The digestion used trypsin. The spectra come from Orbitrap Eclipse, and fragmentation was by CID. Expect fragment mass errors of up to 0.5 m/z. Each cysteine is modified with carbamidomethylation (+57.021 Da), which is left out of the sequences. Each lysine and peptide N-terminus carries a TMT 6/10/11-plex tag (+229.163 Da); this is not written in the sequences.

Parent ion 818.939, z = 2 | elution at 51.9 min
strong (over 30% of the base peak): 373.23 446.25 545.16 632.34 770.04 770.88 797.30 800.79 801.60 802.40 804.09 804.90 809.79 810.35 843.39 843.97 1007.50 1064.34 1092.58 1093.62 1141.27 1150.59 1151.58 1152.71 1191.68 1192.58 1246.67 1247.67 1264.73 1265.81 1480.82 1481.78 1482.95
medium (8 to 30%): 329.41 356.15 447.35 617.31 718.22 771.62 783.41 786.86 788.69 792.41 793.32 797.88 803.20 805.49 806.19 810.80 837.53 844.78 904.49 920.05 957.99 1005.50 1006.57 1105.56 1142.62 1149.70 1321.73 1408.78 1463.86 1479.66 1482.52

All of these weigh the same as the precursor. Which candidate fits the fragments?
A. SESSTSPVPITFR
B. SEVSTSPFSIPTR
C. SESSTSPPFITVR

SEVSTSPFSIPTR (B). Totals of matched b and y ions: 2 for A, 11 for B and 3 for C.

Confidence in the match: 0.99
Annotated peaks:
| m/z | ion |
|---|---|
| 373.23 | y3 |
| 904.49 | y8 |
| 1005.50 | y9 |
| 1092.58 | y10 |
| 1191.68 | y11 |
| 446.25 | b2 |
| 632.34 | b4 |
| 1264.73 | b10 |
| 356.15 | y3-NH3 |
| 1246.67 | b10-H2O |
| 792.41 | a6 |
| 809.79 | precursor-H2O++ |
| 447.35 | b2 iso1 |